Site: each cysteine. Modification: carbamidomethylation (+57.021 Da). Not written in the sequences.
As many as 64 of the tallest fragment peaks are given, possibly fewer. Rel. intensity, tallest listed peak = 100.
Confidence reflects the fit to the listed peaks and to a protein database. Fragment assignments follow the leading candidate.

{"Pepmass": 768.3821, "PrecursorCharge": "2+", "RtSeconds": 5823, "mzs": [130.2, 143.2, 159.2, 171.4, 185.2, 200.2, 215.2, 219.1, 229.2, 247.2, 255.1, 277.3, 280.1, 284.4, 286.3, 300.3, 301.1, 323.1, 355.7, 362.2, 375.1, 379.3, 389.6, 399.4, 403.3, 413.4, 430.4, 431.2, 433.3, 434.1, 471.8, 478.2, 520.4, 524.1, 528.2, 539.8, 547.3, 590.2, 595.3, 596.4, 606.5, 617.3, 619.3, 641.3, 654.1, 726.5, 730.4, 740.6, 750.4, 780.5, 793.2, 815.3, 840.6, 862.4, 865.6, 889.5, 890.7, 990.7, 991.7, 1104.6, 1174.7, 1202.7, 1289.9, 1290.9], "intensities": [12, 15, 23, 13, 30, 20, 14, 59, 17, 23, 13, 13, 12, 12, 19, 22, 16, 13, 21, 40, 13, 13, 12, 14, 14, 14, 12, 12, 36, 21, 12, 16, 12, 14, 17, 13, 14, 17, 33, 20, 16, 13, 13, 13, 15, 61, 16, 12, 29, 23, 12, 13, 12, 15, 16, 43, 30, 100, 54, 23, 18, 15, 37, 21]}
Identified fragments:
375.1: y3 +TVR
595.3: y5 +GY
726.5: y6 +M
889.5: y7 +Y
990.7: y8 +T
1174.7: y10 +AL
1289.9: y11 +D
247.2: b2 +FV
362.2: b3 +D
433.3: b4 +A
520.4: y4-18
229.2: b2-18
219.1: a2
890.7: y7 M+1
991.7: y8 M+1
1290.9: y11 M+1
Top hit: FVDALTYMGYTVR - confident
Modifications: none
Mass error: +0.4 ppm
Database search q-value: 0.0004
Order not fixed by the main ion series: F1-V2, G9-Y10, T11-R13

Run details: The protease here was trypsin. Fragmentation mode: HCD. Fragment tolerance: 0.5 m/z.